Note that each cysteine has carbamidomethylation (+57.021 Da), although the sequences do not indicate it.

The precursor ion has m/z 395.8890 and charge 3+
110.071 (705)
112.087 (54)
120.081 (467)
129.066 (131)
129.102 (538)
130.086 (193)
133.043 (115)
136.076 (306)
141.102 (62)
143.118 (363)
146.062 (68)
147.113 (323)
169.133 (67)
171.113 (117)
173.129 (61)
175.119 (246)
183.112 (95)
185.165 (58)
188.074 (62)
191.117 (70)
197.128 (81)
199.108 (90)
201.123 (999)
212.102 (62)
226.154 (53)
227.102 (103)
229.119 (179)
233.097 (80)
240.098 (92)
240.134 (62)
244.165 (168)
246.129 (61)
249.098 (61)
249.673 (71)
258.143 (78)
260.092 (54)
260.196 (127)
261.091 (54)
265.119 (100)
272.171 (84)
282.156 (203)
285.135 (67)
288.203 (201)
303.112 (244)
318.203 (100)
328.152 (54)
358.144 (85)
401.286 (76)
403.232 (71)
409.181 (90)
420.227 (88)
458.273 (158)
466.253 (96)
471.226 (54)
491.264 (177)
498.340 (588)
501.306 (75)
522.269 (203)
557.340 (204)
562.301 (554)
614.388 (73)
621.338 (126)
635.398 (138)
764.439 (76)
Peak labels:
147.113  y1
244.165  y2
501.306  y4
614.388  y5
199.108  b2
328.152  b3
129.102  y1-H2O
130.086  y1-NH3
226.154  y2-H2O
171.113  a2
Potential peptides:
#1 TPEMIIQ(deam)KPK (moderate)
Neutral mass: 1184.645 Da

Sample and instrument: Derived from Mus musculus. Proteolysis: trypsin. Run on Orbitrap Exploris 480, fragmented with HCD.